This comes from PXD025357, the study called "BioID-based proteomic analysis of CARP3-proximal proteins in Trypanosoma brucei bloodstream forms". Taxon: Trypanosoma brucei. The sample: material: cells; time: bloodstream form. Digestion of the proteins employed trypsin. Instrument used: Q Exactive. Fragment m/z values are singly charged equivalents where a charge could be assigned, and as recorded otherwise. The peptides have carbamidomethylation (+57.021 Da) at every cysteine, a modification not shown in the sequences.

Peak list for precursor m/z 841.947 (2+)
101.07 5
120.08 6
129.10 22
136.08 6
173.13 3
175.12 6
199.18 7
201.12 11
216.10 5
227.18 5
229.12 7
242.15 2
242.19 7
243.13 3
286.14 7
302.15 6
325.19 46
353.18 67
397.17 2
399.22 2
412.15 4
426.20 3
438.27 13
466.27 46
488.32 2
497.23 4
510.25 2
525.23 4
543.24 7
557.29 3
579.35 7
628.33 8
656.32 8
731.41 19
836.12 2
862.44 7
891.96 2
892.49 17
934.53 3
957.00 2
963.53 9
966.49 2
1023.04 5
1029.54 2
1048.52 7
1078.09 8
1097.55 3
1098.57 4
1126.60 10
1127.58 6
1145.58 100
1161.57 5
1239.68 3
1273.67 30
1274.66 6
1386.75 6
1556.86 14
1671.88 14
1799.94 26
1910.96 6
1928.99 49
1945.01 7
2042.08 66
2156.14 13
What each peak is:
- 892.49: y8
- 963.53: y9 +A
- 1126.60: y10 +Y
- 1239.68: y11 +L
- 229.12: b2 +DL
- 557.29: b5 +SQL
- 1145.58: b11
- 129.10: y1-18
- 426.20: b4-18
- 1127.58: b11-18
- 201.12: a2
- 302.15: internal GIM
- 101.07: imm(Q)
- 120.08: imm(F)
- 136.08: imm(Y)
Peptide call: DLSQLYAPLSGIMFK
Reliability: 90%
Modified residues: none
Theoretical neutral mass: 1681.8749 Da
Intensity explained: 27%
Backbone bonds with an ion: 6 of 14
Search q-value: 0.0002
Order taken from the database: D1-L2, S3-Q4, P8-G11, I12-K15